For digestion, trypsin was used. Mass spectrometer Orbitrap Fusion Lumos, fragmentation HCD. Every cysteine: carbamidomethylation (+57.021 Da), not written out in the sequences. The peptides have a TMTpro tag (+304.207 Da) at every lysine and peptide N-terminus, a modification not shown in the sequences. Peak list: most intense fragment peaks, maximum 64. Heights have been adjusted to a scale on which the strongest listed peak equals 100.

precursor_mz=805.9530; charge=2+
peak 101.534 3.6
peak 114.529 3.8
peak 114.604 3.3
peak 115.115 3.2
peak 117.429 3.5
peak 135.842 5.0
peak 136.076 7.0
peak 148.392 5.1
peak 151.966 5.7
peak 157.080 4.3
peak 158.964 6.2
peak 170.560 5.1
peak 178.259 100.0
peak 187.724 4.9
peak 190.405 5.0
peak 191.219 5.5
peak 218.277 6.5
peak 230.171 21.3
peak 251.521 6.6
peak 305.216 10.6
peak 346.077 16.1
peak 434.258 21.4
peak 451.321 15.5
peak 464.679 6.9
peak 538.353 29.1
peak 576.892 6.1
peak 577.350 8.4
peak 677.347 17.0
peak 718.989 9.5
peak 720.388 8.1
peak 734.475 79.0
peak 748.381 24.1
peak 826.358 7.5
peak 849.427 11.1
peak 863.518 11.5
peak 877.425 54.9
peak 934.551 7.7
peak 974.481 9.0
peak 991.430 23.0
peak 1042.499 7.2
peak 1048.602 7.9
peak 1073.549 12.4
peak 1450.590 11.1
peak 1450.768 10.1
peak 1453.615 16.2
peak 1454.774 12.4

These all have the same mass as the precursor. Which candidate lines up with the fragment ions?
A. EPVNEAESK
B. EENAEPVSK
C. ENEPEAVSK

Which one? B, EENAEPVSK. A count of matched b and y ions gives 4 for A, 12 for B and 7 for C.

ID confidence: 99%
Interpreted peaks:
whole tag	305.216
b1	434.258
y1	451.321
y2	538.353
b3	677.347
a4	720.388
y4	734.475
b4	748.381
a5	849.427
y5	863.518
b5	877.425
y6	934.551
b6	974.481
y7	1048.602
b7	1073.549